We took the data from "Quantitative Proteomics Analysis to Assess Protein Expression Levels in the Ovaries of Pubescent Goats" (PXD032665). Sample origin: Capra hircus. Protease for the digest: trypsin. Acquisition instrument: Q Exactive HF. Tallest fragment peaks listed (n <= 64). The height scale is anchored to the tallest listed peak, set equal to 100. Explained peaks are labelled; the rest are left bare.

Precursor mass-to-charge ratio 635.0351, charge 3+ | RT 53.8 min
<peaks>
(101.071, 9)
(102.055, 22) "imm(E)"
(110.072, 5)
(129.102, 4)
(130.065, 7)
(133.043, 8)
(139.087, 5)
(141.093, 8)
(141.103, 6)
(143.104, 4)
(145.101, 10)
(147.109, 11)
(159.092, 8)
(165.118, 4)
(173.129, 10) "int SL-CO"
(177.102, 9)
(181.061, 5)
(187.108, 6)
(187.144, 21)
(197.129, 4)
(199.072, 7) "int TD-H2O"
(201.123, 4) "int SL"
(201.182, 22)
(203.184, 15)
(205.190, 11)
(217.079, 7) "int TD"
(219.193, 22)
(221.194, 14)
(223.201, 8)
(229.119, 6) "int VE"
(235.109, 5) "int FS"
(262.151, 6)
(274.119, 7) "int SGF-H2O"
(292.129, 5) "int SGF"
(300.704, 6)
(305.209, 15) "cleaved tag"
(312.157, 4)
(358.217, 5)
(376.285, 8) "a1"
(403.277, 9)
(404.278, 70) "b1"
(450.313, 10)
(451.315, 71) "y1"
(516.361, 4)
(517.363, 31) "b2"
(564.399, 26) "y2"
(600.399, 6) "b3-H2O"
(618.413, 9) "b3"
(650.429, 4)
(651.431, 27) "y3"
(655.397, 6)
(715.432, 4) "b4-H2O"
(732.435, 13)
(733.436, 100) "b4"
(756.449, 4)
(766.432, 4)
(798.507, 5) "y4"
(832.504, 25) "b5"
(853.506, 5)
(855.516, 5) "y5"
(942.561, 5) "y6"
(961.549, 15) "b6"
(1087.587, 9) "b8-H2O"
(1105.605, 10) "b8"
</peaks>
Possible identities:
  (+304.21)-VLTDVESGFSLK(+304.21) (prob. 99%)
Modifications: an iTRAQ 8-plex tag on the N-terminus and an iTRAQ 8-plex tag on K12 | Calculated mass: 1902.0924 Da | Neutral mass: 1902.083 Da | Residues the ladder does not order: none